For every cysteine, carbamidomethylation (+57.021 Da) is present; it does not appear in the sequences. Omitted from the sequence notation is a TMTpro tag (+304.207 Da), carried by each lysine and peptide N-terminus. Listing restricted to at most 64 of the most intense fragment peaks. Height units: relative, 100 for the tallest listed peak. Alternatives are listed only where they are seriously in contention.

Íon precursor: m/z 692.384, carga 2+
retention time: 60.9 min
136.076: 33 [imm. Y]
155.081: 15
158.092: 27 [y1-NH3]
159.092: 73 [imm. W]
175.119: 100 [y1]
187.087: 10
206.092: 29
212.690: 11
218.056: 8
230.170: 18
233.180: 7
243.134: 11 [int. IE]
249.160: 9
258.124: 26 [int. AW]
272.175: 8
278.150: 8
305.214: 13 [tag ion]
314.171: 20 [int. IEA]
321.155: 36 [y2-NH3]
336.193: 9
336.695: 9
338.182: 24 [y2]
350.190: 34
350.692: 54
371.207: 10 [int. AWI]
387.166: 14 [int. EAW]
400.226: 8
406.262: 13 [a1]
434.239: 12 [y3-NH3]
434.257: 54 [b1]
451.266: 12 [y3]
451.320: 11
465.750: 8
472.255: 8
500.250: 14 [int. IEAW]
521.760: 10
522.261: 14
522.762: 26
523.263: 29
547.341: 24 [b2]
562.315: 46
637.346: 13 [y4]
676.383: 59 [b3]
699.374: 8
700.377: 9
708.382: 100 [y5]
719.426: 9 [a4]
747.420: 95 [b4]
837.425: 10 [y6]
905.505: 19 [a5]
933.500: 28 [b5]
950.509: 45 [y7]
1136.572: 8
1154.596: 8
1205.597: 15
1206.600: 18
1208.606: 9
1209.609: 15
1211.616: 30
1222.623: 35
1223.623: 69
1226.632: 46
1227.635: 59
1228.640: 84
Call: EIEAWIYR
Reliability: 99%
PTMs: only the fixed ones
Theoretical neutral mass: 1382.7519 Da
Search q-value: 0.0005
Neutral mass: 1382.753 Da

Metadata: Species of origin: Rattus norvegicus. Conditions of this sample: material: whole brain. Digestion protease: trypsin. Precursors were fragmented using HCD; instrument: Orbitrap Fusion.